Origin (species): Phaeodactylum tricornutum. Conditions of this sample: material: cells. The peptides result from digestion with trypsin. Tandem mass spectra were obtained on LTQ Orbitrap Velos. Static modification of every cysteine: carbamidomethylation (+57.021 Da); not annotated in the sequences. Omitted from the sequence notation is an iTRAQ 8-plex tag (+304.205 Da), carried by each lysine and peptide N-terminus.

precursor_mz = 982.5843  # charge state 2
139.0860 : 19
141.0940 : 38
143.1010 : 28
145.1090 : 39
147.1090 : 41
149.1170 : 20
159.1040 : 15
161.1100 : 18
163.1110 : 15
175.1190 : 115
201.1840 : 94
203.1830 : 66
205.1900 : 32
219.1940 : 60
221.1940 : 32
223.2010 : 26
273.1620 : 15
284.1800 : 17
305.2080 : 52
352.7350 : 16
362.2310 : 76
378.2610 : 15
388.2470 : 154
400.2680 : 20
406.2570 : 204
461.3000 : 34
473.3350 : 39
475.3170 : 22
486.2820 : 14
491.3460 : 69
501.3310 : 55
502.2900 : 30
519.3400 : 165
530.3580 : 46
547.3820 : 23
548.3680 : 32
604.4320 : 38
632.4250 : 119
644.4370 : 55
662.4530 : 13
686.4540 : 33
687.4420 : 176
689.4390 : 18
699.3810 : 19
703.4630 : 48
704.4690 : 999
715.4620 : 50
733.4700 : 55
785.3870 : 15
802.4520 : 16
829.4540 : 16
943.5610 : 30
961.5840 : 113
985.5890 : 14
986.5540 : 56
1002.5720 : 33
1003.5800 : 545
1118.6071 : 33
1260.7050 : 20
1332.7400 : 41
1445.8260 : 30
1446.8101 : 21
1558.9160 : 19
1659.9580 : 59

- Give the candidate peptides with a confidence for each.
  TLLTLDPSDPKR (0.99)

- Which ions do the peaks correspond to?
  * 175.12 = y1
* 704.47 = y3
* 1003.58 = y6
* 502.29 = y6²⁺
* 1118.61 = y7
* 1332.74 = y9
* 1445.83 = y10
* 1558.92 = y11
* 406.26 = b1
* 519.34 = b2
* 632.43 = b3
* 733.47 = b4
* 961.58 = b6
* 1260.71 = b9
* 686.45 = y3-H2O
* 687.44 = y3-NH3
* 985.59 = y6-H2O
* 986.55 = y6-NH3
* 501.33 = b2-H2O
* 715.46 = b4-H2O
* 943.56 = b6-H2O
* 378.26 = a1
* 491.35 = a2
* 604.43 = a3
* 530.36 = internal PK